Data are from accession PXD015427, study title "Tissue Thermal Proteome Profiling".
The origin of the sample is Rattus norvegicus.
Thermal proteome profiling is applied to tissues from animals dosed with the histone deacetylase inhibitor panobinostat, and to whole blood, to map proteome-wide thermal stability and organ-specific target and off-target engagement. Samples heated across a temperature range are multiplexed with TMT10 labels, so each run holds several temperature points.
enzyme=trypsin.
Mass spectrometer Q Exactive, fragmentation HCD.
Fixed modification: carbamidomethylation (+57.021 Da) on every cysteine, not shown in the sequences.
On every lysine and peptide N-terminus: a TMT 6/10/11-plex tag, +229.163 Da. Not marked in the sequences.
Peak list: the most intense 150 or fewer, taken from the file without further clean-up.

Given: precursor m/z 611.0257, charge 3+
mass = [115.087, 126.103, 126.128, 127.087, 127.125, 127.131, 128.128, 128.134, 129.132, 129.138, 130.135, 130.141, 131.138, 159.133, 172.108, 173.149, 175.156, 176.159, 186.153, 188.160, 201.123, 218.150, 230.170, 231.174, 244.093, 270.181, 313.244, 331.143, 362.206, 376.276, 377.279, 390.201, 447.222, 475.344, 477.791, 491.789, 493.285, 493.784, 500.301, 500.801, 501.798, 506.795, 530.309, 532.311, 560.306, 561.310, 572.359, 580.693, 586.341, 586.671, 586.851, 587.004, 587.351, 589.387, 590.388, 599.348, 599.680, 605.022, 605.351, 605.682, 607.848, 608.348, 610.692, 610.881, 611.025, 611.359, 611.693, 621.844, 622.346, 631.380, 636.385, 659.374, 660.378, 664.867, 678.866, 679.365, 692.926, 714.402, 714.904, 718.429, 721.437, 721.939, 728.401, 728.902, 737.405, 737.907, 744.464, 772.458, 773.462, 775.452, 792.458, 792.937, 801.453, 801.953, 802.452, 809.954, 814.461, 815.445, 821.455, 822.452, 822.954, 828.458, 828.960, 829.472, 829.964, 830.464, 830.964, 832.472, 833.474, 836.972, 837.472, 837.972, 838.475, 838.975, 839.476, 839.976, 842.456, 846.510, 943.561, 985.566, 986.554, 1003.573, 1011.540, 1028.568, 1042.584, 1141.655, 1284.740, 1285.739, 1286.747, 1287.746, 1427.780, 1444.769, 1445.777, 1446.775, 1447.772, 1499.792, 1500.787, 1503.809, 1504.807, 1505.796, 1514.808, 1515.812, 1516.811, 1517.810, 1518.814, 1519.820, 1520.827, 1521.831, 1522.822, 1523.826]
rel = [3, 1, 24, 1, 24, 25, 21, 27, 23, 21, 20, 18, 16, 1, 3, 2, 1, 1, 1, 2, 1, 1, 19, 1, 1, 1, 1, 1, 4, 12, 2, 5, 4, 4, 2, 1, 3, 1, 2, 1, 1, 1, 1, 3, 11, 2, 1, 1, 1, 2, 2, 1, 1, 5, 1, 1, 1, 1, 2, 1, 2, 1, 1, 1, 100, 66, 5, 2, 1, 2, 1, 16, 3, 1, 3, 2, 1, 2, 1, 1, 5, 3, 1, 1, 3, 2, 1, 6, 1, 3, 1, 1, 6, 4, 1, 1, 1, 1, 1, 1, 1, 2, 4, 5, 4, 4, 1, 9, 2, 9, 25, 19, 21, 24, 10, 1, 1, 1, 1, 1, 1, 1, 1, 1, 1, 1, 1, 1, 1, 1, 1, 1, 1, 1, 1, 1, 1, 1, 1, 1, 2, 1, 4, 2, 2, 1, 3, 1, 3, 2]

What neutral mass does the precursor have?
Take the m/z, subtract 1.00728, multiply what remains by 3, and you get 1830.055 Da.

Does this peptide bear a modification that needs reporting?
Yes, the following: methylation on R7.

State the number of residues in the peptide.
13 residues long.

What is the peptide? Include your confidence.
CGLVIGR[Methyl]GGENVK 90%

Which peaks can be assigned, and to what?
126.128: tag reporter | 127.125: tag reporter | 127.131: tag reporter | 128.128: tag reporter | 128.134: tag reporter | 129.132: tag reporter | 129.138: tag reporter | 130.135: tag reporter | 130.141: tag reporter | 131.138: tag reporter | 230.170: tag ion | 231.174: tag ion iso1 | 244.093: internal EN | 270.181: internal GLV | 362.206: a1 | 376.276: y1 | 377.279: y1 iso1 | 390.201: b1 | 447.222: b2 | 475.344: y2 | 491.789: b7-NH3^2+ | 493.285: y7-NH3^2+ | 493.784: y7-NH3^2+ iso1 | 500.301: b7^2+ | 500.801: b7^2+ iso1 | 501.798: y7^2+ | 530.309: y8^2+ | 532.311: a3 | 560.306: b3 | 561.310: b3 iso1 | 572.359: y3-NH3 | 586.851: y9^2+ | 587.351: y9^2+ iso1 | 589.387: y3 | 590.388: y3 iso1 | 605.022: prec-H2O^3+ | 605.351: prec-NH3^3+ | 605.682: prec-NH3^3+ iso1 | 611.025: prec^3+ | 611.359: prec^3+ iso1 | 611.693: prec^3+ iso2 | 621.844: b10^2+ | 622.346: b10^2+ iso1 | 631.380: a4 | 636.385: y10^2+ | 659.374: b4 | 660.378: b4 iso1 | 678.866: b11^2+ | 679.365: b11^2+ iso1 | 692.926: y11^2+ | 718.429: y4 | 721.437: y12^2+ | 721.939: y12^2+ iso1 | 728.401: b12^2+ | 728.902: b12^2+ iso1 | 744.464: a5 | 772.458: b5 | 773.462: b5 iso1 | 775.452: y5 | 814.461: y6-H2O | 815.445: y6-NH3 | 829.472: b6 | 832.472: y6 | 833.474: y6 iso1 | 985.566: y7-NH3 | 1042.584: y8-NH3

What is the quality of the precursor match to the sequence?
The m/z calculates to 611.0257, so the error is +0.1 ppm.

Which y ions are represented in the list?
y1, y2, y3, y4, y5, y6, y7, y8, y9, y10, y11 and y12.

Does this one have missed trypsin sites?
Missed sites: 0.

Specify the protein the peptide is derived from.
Far upstream element-binding protein 2 (Khsrp, Q99PF5), residues 437 to 449.